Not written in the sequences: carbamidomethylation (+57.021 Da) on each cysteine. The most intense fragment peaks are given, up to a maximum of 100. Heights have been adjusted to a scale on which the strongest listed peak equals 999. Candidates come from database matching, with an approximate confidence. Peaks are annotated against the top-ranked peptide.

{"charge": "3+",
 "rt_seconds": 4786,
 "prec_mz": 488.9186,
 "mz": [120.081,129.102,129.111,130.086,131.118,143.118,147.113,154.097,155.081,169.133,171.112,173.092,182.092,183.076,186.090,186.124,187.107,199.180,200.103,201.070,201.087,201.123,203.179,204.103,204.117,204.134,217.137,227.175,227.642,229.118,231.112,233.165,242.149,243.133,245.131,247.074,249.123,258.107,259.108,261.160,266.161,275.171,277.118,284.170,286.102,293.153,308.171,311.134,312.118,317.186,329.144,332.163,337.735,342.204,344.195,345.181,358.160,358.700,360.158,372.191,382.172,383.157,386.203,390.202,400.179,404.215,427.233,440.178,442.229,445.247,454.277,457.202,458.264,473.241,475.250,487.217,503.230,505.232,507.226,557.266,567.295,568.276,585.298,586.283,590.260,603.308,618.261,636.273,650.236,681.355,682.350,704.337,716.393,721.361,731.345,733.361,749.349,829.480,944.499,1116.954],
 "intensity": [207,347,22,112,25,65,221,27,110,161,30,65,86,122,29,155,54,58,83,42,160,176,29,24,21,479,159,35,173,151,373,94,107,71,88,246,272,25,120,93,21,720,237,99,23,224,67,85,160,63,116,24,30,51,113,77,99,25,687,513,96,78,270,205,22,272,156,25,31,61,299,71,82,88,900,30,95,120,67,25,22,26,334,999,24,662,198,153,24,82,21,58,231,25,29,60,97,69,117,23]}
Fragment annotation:
147.113	y1
204.134	y2
275.171	y3
404.215	y4
475.250	y5
603.308	y6
716.393	y7
358.700	y7++
829.480	y8
944.499	y9
277.118	b2
390.202	b3
636.273	b5
749.349	b6
129.102	y1-H2O
130.086	y1-NH3
186.124	y2-H2O
187.107	y2-NH3
386.203	y4-H2O
585.298	y6-H2O
586.283	y6-NH3
293.153	y6-H2O++
259.108	b2-H2O
372.191	b3-H2O
503.230	b4-H2O
618.261	b5-H2O
731.345	b6-H2O
249.123	a2
721.361	a6
173.092	internal AE-CO
183.076	internal AE-H2O
199.180	internal LL-CO
200.103	internal QA
201.087	internal AE
201.123	internal DL-CO
217.137	internal LM-CO
227.175	internal LL
229.118	internal DL
233.165	internal FL-CO
242.149	internal LQ
245.131	internal LM
247.074	internal MD
258.107	internal EAG
261.160	internal FL
311.134	internal QAE-H2O
329.144	internal QAE
342.204	internal DLL
360.158	internal LMD
400.179	internal QAEA
442.229	internal LQAE
473.241	internal LMDL
507.226	internal FLMD
120.081	imm. F
Proposed peptide: EFLMDLLQAEAGK
ID confidence: 0.99
PTMs: none | Theoretical neutral mass: 1463.7330 Da | Error: +0.7 ppm | Bonds covered: 11 of 12 | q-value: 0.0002 | Source protein: Putative succinate-semialdehyde dehydrogenase [NADP(+)] 2 (gabD2, P9WNX7) | Species: Mycobacterium tuberculosis

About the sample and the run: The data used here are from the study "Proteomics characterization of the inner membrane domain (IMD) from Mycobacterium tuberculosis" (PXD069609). Sample source (organism): Mycobacterium tuberculosis TBR27. Conditions of this sample: material: inner membrane domain fraction; medium: Middlebrook 7H9 with OADC. enzyme=trypsin. MS/MS acquired on Q Exactive.